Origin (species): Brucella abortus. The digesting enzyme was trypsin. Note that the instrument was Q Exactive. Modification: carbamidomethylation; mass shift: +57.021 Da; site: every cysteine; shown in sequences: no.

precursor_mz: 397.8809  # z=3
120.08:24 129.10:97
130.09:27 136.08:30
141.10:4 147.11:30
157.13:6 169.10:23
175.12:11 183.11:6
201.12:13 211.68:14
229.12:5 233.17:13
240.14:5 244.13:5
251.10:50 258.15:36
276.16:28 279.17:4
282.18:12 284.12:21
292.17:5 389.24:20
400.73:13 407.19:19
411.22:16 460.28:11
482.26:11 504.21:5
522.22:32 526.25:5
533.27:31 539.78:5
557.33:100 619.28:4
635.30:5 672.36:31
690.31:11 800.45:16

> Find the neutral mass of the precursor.
In daltons, 1190.621, from (m/z − 1.00728) × 3.

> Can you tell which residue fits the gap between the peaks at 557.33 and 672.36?
Taking the difference yields 115.03, in agreement with aspartate (D), residue mass 115.03.

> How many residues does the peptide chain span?
10 residues.

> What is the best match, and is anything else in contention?
IDYKDPAIEK, 99%

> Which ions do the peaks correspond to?
y1 147.11, y2 276.16, y3 389.24, y4 460.28, y5 557.33, y5++ 279.17, y6 672.36, y7 800.45, y7++ 400.73, y8++ 482.26, y9++ 539.78, b2 229.12, b5 635.30, y1-H2O 129.10, y2-H2O 258.15, a2 201.12, internal-PA-CO 141.10, internal-PA 169.10, internal-KD 244.13, internal-PAI 282.18, internal-DPA 284.12, internal-YK 292.17, internal-DYK 407.19, internal-PAIE 411.22, internal-DYKD 522.22, immonium Y 136.08

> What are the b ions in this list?
b2 and b5.

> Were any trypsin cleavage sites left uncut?
Missed sites: 1, after K4.